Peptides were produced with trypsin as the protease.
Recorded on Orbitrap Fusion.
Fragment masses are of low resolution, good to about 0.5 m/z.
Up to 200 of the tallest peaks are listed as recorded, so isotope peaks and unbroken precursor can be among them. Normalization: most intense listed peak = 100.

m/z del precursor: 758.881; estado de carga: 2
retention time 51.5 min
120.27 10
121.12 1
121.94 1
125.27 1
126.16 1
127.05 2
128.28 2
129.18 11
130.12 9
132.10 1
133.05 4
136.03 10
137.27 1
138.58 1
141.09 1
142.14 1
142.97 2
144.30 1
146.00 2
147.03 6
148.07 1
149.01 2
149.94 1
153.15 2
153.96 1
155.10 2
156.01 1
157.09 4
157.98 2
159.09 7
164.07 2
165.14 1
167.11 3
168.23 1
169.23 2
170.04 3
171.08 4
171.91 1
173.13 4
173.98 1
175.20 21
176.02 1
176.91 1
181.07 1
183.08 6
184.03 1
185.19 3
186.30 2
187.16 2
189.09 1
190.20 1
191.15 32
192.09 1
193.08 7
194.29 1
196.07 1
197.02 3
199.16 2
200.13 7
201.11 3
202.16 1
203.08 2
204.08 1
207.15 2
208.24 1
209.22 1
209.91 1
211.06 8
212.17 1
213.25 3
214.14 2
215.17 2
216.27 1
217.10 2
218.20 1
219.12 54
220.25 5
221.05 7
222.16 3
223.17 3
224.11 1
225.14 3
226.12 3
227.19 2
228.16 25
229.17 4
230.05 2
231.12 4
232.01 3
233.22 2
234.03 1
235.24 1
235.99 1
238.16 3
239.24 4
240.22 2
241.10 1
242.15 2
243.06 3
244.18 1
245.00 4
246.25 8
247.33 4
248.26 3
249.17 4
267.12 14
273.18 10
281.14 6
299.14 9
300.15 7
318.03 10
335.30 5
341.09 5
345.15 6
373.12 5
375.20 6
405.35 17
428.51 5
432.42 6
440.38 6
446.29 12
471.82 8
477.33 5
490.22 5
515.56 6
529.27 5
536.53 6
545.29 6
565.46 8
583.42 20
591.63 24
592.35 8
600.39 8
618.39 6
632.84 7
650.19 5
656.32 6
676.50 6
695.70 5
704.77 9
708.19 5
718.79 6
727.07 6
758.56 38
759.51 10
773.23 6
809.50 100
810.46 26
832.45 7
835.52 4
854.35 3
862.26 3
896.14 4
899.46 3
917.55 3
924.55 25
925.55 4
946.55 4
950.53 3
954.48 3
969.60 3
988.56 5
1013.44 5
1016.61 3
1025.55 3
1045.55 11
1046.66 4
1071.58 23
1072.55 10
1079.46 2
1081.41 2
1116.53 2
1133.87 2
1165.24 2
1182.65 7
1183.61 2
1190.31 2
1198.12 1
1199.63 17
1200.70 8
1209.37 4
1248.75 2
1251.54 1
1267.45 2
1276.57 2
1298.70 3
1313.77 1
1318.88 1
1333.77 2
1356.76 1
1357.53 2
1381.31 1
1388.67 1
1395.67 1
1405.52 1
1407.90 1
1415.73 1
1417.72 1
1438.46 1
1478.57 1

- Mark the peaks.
  y1 = 175.20, y2 = 246.25, y5 = 583.42, y7 = 809.50, y7^2 = 405.35, y8 = 924.55, y10 = 1199.63, y10^2 = 600.39, y11 = 1298.70, b2 = 219.12, y2-H2O = 228.16, y10-NH3 = 1182.65, b8-NH3 = 917.55, a2 = 191.15, b4 or y4 = 446.29, y9 or b9 = 1071.58, immonium F = 120.27, y7 M+1 = 810.46, y8 M+1 = 925.55, y10-NH3 M+1 = 1183.61, y10 M+1 = 1200.70

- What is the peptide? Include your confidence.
  AFVQFDPEHTVAR 0.99

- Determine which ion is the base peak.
  At m/z 809.50 the ion is y7, which denotes the last 7 residues (PEHTVAR), charge 1+.

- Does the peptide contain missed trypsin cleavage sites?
  None present.

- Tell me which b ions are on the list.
  b2.